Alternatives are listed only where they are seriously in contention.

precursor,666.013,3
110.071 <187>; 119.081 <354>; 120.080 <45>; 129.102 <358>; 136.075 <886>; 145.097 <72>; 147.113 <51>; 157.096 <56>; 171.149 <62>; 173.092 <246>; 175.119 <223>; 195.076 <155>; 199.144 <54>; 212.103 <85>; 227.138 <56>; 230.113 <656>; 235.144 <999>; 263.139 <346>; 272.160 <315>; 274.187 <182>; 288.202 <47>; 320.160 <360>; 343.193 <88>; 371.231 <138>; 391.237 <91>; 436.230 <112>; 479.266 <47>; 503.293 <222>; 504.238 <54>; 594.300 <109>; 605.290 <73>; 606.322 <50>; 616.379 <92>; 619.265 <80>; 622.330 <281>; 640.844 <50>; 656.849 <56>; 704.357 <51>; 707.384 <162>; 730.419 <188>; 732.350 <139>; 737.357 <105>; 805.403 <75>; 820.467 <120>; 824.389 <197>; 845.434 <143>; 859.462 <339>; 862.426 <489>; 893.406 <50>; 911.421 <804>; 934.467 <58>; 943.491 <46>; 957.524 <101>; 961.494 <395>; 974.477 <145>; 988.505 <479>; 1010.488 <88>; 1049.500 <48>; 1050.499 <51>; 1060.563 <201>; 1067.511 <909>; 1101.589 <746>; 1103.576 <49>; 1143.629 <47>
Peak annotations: 175.119 [y1+ +R], 594.300 [y5+], 707.384 [y6+ +L], 820.467 [y7+ +L], 957.524 [y8+ +H], 479.266 [y8++], 1143.629 [y10+ +SV], 640.844 [y11++ +H], 934.467 [y16++], 845.434 [b15-H2O++], 110.071 [imm H], 120.080 [imm F]
Peptide call: KTELEDHSVHLLFSANR (0.90)
PTMs: none
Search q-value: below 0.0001
Species: Mus musculus
Precursor neutral mass: 1995.017 Da
Probable co-eluting peptide: TAVVVGTVTDDVR, charge 2, m/z 666.36; its peaks: 173.092 [b2+], 272.160 [b3+], 274.187 [y2+], 371.231 [b4+], 504.238 [y4+], 605.290 [y5+], 704.357 [y6+], 805.403 [y7+], 862.426 [y8+], 961.494 [y9+], 1060.563 [y10+]

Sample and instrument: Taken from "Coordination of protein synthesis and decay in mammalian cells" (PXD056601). Source species: Mus musculus. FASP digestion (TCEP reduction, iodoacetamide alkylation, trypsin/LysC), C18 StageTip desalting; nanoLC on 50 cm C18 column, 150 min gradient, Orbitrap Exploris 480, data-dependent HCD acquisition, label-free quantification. Digested with trypsin. Setup: Orbitrap Exploris 480, HCD.